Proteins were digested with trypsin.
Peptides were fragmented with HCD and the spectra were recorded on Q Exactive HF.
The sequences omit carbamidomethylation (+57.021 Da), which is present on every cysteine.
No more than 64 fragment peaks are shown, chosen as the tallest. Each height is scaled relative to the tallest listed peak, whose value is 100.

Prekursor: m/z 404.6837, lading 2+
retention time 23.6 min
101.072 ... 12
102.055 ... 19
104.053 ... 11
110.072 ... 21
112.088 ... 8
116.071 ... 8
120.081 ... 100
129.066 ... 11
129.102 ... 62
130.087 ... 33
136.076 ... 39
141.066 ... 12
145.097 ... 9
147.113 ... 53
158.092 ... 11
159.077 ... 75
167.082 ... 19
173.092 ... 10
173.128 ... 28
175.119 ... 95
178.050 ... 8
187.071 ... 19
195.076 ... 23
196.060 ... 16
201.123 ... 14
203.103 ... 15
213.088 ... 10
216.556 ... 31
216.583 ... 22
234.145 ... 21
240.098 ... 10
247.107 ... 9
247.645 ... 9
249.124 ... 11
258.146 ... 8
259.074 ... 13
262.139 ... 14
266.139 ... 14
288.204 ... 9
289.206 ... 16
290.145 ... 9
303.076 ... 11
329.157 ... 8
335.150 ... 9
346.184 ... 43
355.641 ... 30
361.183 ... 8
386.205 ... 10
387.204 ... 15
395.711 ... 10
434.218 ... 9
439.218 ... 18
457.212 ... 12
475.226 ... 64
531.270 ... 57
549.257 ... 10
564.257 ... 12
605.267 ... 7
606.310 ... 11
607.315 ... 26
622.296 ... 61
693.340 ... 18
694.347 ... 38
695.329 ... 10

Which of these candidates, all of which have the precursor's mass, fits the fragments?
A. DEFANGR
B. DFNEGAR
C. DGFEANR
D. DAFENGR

Best fit: D
b and y ions that find a matching peak: 3 for A, 2 for B, 2 for C and 6 for D.

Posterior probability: 99%
Peaks accounted for: 120.081 imm F; 175.119 y(1)+; 159.077 a(2)+; 475.226 y(4)+; 622.296 y(5)+; 346.184 y(3)+; 102.055 imm E; 187.071 b(2)+; 693.340 y(6)+; 457.212 y(4)-H2O+; 158.092 y(1)-NH3+; 112.088 imm R-NH3; 329.157 y(3)-NH3+; 605.267 y(5)-NH3+